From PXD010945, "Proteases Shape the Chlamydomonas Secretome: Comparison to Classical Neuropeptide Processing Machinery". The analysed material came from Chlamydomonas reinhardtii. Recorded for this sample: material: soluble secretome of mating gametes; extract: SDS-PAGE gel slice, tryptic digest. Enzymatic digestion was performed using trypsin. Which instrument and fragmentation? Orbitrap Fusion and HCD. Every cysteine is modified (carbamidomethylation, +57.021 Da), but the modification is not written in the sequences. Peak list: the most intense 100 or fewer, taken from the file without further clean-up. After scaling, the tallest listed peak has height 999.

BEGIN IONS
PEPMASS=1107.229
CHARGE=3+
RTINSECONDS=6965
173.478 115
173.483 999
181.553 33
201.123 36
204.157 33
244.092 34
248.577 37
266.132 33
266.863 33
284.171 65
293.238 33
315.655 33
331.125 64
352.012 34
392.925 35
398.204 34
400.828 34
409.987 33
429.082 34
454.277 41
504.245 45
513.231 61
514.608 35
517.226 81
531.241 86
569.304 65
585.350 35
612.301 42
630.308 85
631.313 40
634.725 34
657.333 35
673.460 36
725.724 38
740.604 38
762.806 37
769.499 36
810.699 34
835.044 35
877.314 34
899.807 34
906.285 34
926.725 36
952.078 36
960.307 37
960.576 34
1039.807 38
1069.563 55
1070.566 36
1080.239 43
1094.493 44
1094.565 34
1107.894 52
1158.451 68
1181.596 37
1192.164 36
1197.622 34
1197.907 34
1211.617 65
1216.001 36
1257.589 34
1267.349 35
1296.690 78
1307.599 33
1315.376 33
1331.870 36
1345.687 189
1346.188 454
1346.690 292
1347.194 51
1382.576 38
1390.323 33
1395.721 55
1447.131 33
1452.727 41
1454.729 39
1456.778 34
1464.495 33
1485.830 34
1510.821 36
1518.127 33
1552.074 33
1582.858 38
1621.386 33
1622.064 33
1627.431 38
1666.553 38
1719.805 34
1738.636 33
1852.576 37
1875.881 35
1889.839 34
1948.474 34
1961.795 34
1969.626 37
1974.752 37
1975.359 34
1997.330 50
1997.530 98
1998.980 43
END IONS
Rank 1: LSSQDVPTAYAYELEAATIVQSSQVVDAVHK
Probability: 90%
Calculated monoisotopic mass: 3318.6620 Da
Bond coverage: 11 of 30
From protein: pyruvate dehydrogenase (acetyl-transferring) (CHLRE_03g194200v5, A0A2K3DYL5)
Peak annotations: 1346.188 y25 2+ isotope | 1346.690 y25 2+ 2nd isotope | 1345.687 y25 2+ | 531.241 b5 | 630.308 b6 | 1296.690 y12 | 284.171 y2 | 569.304 y5 | 513.231 b5-H2O | 1069.563 y10 | 1347.194 y25 2+ 3rd isotope | 612.301 b6-H2O | 454.277 y4 | 1452.727 y27 2+ | 631.313 b6 isotope | 201.123 b2 | 1070.566 y10 isotope | 1510.821 y14 | 398.204 b4-H2O | 1197.622 y11